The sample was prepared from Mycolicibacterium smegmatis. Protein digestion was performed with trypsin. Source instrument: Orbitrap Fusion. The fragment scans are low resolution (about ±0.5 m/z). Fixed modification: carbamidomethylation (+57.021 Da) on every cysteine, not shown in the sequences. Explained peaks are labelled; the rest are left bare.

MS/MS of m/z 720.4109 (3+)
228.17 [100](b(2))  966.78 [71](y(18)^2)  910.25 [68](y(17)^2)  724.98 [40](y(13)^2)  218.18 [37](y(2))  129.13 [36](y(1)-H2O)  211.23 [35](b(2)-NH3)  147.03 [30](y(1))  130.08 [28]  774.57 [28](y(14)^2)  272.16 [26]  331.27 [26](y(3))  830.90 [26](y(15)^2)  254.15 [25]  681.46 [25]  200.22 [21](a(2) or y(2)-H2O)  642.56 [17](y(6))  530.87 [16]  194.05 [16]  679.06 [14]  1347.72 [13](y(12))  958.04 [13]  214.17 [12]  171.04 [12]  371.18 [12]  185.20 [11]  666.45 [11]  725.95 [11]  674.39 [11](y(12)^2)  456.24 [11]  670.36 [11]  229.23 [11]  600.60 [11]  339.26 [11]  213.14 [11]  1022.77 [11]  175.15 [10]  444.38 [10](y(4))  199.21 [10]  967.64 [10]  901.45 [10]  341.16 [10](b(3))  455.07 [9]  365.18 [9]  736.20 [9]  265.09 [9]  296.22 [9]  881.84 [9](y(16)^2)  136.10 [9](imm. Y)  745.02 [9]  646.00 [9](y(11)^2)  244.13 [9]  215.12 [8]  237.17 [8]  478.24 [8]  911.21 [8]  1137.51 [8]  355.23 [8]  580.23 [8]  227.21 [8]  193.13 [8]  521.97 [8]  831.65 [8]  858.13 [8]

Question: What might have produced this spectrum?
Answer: {"VQLGTLVTGNTYRNPTLLAK": "99%"}

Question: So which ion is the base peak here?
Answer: Peak m/z 228.17 -> b(2): the first 2 residues (VQ), charge 1+.